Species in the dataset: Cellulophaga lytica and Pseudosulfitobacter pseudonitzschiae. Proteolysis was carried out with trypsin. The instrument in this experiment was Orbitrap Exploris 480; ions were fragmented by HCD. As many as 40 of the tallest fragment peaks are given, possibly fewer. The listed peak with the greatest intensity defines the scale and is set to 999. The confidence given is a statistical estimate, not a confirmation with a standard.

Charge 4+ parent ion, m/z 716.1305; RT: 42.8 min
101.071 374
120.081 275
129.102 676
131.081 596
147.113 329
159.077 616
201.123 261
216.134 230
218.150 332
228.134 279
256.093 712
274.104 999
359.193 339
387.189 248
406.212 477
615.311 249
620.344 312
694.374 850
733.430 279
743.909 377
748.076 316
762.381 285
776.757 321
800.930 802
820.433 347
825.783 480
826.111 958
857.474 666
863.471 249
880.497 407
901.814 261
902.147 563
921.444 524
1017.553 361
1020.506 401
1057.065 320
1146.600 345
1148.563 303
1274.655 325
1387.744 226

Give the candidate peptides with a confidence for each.
1. ASDLFSKGDVQLNVLQEHFLTIGMAK | confident

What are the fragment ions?
101.071 -> Imm-Q, 120.081 -> Imm-F, 129.102 -> y1-H2O, 131.081 -> a2, 147.113 -> y1, 159.077 -> b2, 201.123 -> y2-NH3, 216.134 -> int. SK, 218.150 -> y2, 228.134 -> int. VQ, 256.093 -> b3-H2O, 274.104 -> b3, 359.193 -> a4, 387.189 -> b4, 406.212 -> y4, 620.344 -> y6, 694.374 -> y12++, 733.430 -> y7, 743.909 -> y13++, 776.757 -> y21+++, 800.930 -> y14++, 825.783 -> y22+++, 826.111 -> y22+++ iso1, 857.474 -> y15++, 863.471 -> y23+++, 880.497 -> y8, 901.814 -> y24+++, 902.147 -> y24+++ iso1, 921.444 -> b9, 1017.553 -> y9, 1020.506 -> b10, 1057.065 -> y19++, 1146.600 -> y10, 1148.563 -> b11, 1274.655 -> y11, 1387.744 -> y12